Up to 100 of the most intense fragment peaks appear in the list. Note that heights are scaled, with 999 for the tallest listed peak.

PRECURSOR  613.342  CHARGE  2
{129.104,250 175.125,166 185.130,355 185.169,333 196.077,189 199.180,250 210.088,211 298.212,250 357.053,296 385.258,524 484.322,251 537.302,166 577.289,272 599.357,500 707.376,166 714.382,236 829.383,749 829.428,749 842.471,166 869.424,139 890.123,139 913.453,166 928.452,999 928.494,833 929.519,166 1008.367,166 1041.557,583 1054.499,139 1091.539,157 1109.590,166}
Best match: ALIVDDDVPIR (prob. 99%)
Elemental formula: C54H92N14O18 | Intensity explained: 36% | Backbone bonds with an ion: 6 of 10 | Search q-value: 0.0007 | Precursor neutral mass: 1224.669 Da
Peak labels: 185.13 [b2]; 298.21 [b3]; 385.26 [y3]; 484.32 [y4]; 599.36 [y5]; 714.38 [y6]; 928.49 [y8]; 1041.56 [y9]

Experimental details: Protease: trypsin. Instrument used: Orbitrap Fusion.